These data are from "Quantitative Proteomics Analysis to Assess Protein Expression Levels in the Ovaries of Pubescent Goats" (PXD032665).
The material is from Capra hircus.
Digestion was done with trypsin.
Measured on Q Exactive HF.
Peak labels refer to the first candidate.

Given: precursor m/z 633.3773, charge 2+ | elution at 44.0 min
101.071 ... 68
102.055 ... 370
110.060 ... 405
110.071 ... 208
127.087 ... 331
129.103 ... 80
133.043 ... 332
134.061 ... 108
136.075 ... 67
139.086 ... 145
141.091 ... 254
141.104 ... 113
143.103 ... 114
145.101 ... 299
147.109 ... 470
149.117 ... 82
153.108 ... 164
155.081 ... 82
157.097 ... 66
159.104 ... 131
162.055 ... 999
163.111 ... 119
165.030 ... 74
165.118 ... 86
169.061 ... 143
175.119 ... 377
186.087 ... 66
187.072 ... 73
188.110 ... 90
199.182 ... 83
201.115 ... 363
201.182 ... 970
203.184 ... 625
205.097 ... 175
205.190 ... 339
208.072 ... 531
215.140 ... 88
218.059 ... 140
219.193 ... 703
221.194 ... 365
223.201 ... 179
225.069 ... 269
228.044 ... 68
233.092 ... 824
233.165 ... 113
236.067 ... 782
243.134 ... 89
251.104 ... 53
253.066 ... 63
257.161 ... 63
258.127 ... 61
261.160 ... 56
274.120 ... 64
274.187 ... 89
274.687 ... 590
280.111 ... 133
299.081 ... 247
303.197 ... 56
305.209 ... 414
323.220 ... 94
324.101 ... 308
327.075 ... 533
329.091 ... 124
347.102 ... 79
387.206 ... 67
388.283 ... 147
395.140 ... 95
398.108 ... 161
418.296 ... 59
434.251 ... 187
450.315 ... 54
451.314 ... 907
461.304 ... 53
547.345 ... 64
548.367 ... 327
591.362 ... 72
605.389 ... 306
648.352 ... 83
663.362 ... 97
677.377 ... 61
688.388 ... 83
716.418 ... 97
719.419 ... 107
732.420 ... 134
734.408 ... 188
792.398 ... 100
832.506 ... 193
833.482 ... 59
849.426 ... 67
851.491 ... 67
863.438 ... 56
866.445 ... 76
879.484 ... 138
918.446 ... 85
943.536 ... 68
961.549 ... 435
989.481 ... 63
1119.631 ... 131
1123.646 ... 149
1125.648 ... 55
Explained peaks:
175.12 y1 +R
274.19 y2 +V
591.36 y5 +GFI
719.42 y6 +Q
832.51 y7 +L
434.25 b1 +[iTRAQ8plex]-E
547.35 b2 +L
732.42 b4 +QG
879.48 b5 +F
257.16 y2-NH3
851.49 a5
101.07 imm(Q)
102.06 imm(E)
Peptide: [iTRAQ8plex]-ELQGFIVR, highly likely
Calculated mass: 1264.7446 Da; Explained intensity: 9%; Bond coverage: 7 of 7; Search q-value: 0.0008; Protein: Conserved oligomeric Golgi complex subunit 5 (COG5, A0A452G2U8)